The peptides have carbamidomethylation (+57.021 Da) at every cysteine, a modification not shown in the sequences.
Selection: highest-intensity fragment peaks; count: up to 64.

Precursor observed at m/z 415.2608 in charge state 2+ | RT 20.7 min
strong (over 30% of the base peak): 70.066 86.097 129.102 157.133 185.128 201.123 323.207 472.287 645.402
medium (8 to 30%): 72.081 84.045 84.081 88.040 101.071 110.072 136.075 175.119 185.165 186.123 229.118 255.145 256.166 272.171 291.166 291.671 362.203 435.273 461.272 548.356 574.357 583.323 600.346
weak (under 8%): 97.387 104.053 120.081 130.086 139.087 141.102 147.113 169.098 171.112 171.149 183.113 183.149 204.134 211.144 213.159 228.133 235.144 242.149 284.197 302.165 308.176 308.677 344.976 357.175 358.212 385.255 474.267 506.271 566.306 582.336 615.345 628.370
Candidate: ALAIVASGK
Confidence: 0.99
Mods: none
Molecular formula: C37H68N10O11
Monoisotopic mass: 828.5069 Da
Cleavages seen: 7 of 8
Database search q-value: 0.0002
Species: Nezara viridula
Measured neutral mass: 828.507 Da
Peak annotations:
72.081  V immonium
84.081  K-NH3 immonium
86.097  L/I immonium
129.102  y1-H2O
130.086  y1-NH3
147.113  y1
157.133  a2
185.128  b2
186.123  y2-H2O
204.134  y2
256.166  b3
284.197  int(AIV)
291.166  y3
362.203  y4
461.272  y5
574.357  y6
628.370  y7-NH3

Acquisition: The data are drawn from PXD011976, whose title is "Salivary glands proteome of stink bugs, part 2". The sample was sourced from Nezara viridula. Conditions of this sample: material: salivary glands; sex and stage: mature female; extract: soluble protein extract, trypsin digest. Cleaved with trypsin. Instrument used: Q Exactive Plus.